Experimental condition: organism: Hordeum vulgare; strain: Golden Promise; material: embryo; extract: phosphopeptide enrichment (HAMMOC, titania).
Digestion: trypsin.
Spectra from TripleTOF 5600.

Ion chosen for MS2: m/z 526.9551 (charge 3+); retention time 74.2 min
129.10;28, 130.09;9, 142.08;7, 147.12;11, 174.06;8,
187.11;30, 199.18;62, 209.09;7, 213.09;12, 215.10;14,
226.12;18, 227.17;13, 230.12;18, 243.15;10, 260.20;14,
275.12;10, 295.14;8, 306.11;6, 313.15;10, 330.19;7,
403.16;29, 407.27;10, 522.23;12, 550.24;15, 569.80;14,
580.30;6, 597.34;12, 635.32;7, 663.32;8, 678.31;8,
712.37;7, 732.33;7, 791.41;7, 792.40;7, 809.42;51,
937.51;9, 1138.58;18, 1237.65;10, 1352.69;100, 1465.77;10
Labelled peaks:
y1-H2O	129.10
y1-NH3	130.09
a2	199.18
internal DV	215.10
b2	227.17
y2	260.20
internal DW[Trp->Kynurenin]	306.11
internal PDW[Trp->Kynurenin]	403.16
y9++	569.80
y4-NH3	580.30
y4	597.34
y5	712.37
y6-H2O	791.41
y6-NH3	792.40
y6	809.42
y7	937.51
y9	1138.58
y10	1237.65
y11	1352.69
y12	1465.77
Suggested sequence: LIDVSNKPDW[Trp->Kynurenin]FLK
P(correct): 0.90
Modifications: oxidation to kynurenine on W10
Formula: C74H115N17O21
Error: -1.2 ppm
Explained intensity: 66%
Bond coverage: 9 of 12
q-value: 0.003
Precursor neutral mass: 1577.843 Da